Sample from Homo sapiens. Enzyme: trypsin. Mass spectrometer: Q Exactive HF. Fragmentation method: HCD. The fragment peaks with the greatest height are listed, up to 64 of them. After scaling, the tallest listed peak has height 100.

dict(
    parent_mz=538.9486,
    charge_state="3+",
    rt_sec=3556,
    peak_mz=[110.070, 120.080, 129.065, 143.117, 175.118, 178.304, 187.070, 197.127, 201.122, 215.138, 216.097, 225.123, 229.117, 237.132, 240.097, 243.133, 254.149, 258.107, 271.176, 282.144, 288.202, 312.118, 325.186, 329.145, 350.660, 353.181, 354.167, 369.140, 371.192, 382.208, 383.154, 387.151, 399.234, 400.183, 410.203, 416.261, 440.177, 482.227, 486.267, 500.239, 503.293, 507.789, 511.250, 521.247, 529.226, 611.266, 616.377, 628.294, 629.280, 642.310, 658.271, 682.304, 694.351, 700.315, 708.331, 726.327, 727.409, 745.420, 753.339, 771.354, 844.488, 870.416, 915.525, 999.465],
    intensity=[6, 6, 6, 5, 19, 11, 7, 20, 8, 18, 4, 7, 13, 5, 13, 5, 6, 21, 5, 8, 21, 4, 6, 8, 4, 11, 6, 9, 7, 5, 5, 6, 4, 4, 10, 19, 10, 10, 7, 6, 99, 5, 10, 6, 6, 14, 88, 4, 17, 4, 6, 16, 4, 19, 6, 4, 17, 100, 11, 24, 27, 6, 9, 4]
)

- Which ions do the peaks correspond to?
  y1 +R at 175.12; y2 +L at 288.20; y3 +Q at 416.26; y4 +S at 503.29; y5 +L at 616.38; y6 +E at 745.42; y7 +V at 844.49; y8 +A at 915.53; b2 +EI at 243.13; b4 +EQ at 500.24; b5 +E at 629.28; b6 +A at 700.32; b7 +A at 771.35; b8 +V at 870.42; b9 +E at 999.47; y2-NH3 at 271.18; y3-NH3 at 399.23; y4-NH3 at 486.27; y6-H2O at 727.41; b2-H2O at 225.12; b3-H2O at 354.17; b4-H2O at 482.23; b5-H2O at 611.27; b6-H2O at 682.30; b7-H2O at 753.34; a2 at 215.14; LS internal at 201.12; SQ internal at 216.10; VE internal at 229.12; EQ-H2O internal at 240.10; EQ internal at 258.11; QEA internal at 329.15; IEQ-H2O internal at 353.18; EQE-H2O internal at 369.14; IEQ internal at 371.19; EQE internal at 387.15; QEAA internal at 400.18

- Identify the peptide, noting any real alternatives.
  EIEQEAAVELSQLR
Estimated confidence: secure, 98%

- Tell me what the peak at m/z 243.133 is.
  The peak at m/z 243.133 is assigned to b2, which represents the first 2 residues (EI), charge 1+.